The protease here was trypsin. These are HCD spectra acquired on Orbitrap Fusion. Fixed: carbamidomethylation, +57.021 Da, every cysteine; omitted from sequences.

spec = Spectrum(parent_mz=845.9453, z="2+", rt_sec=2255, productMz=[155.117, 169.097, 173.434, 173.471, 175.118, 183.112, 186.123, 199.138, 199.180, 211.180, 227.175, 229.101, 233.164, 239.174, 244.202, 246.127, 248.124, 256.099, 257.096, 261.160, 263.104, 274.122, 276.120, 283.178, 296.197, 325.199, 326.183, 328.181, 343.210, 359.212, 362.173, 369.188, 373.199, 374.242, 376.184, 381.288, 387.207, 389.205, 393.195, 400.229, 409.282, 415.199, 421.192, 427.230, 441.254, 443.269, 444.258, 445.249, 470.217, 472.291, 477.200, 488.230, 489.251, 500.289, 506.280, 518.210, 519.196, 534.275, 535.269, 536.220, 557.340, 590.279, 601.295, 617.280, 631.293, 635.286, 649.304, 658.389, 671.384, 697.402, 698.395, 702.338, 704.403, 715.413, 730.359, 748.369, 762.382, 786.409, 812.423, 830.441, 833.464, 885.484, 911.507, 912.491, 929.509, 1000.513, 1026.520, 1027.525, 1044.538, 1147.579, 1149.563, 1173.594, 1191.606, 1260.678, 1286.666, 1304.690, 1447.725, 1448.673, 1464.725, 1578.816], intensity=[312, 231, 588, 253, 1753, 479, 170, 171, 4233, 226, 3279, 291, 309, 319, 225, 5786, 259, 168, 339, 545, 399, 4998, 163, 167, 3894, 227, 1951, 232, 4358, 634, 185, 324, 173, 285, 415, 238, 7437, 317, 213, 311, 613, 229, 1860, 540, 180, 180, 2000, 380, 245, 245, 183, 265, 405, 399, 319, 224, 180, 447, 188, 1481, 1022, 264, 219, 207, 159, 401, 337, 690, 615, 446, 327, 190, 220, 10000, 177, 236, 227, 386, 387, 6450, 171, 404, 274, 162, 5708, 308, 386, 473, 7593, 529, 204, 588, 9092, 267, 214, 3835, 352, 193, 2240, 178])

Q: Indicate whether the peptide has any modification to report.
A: No modification to report.

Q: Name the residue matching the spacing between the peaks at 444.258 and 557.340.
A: The residue matching the gap of 113.082 is leucine or isoleucine (L/I), residue mass 113.084.

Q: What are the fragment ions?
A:
| m/z | ion |
|---|---|
| 175.12 | y(1) +R |
| 343.21 | y(3) +PA |
| 444.26 | y(4) +T |
| 557.34 | y(5) +L |
| 658.39 | y(6) +T |
| 715.41 | y(7) +G |
| 830.44 | y(8) +D |
| 929.51 | y(9) +V |
| 1044.54 | y(10) +D |
| 1191.61 | y(11) +F |
| 1304.69 | y(12) +L |
| 1464.73 | y(13) +C |
| 227.18 | b(2) +IL |
| 387.21 | b(3) +C |
| 500.29 | b(4) +L |
| 762.38 | b(6) +FD |
| 325.20 | y(3)-H2O |
| 326.18 | y(3)-NH3 |
| 427.23 | y(4)-NH3 |
| 697.40 | y(7)-H2O |
| 698.40 | y(7)-NH3 |
| 812.42 | y(8)-H2O |
| 911.51 | y(9)-H2O |
| 912.49 | y(9)-NH3 |
| 1026.52 | y(10)-H2O |
| 1027.53 | y(10)-NH3 |
| 1173.59 | y(11)-H2O |
| 1286.67 | y(12)-H2O |
| 199.18 | a(2) |
| 359.21 | a(3) |
| 169.10 | int. PA |
| 233.16 | int. LF-CO |
| 246.13 | int. LC-CO |
| 261.16 | int. LF |
| 263.10 | int. FD |
| 274.12 | int. LC |
| 362.17 | int. FDV |
| 421.19 | int. CLF |
| 477.20 | int. FDVD |
| 534.28 | int. LCLF |
| 536.22 | int. CLFD |

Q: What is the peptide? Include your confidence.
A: ILCLFDVDGTLTPAR 0.99